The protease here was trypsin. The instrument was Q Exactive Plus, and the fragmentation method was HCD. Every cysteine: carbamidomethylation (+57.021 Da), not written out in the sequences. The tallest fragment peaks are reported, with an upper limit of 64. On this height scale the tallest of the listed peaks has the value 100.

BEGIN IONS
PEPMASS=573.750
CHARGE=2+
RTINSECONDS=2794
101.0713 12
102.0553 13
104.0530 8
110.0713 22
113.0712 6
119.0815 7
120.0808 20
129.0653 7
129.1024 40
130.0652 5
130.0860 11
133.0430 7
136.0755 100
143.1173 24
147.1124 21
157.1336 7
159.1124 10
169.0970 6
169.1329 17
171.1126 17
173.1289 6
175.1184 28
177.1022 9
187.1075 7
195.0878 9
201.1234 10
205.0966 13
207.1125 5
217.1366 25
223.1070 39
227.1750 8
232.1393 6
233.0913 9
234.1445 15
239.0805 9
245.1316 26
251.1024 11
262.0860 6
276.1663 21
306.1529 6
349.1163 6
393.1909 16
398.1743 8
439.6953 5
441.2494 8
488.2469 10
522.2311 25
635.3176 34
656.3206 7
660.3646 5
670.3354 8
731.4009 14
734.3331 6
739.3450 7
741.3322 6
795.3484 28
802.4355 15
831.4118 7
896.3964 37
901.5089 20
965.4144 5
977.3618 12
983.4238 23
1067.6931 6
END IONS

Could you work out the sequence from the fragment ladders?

The uncharged mass of the precursor at m/z 573.750 (2+) is 1145.485 Da.

y ladder from the C-terminus, baseline water + proton = 19.018:
y1 175.1184: +156.1006 = R
y3 393.1909: +218.0725 = a gap that could be A + M(+15.99), or M + S
y4 522.2311: +129.0402 = E
y5 635.3176: +113.0865 = L/I
y6 795.3484: +160.0308 = C(+57.02)
y7 896.3964: +101.0480 = T
y8 983.4238: +87.0274 = S
Gap between the last y ion and the whole peptide (MH+): 163.07 = Y

Together the steps give YSTCLE<218.0725>R, with each open stretch written as its mass. L is written for L/I.

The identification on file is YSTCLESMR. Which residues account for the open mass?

218.0725 Da is SM, whose residues add up to 218.073.
Peptide mass: 1145.485 Da (calculated).

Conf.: 0.99
Fragment matches: immonium E (102.06); immonium M (104.05); immonium C(cam) (133.04); immonium Y (136.08); y1 (175.12); a2 (223.11); b2-H2O (233.09); b2 (251.10); int STC (349.12); y3 (393.19); y6²⁺ (398.17); y7-H2O²⁺ (439.70); y4 (522.23); y5 (635.32); y6 (795.35); y7 (896.40); y8-H2O (965.41); y8 (983.42)
Further peaks fit a co-eluting peptide: IMVAAAQSNLK, 2+, precursor 573.32. Ions: y1 (147.11); b2 (245.13); y6 (660.36); y7 (731.40); y8 (802.44); y9 (901.51)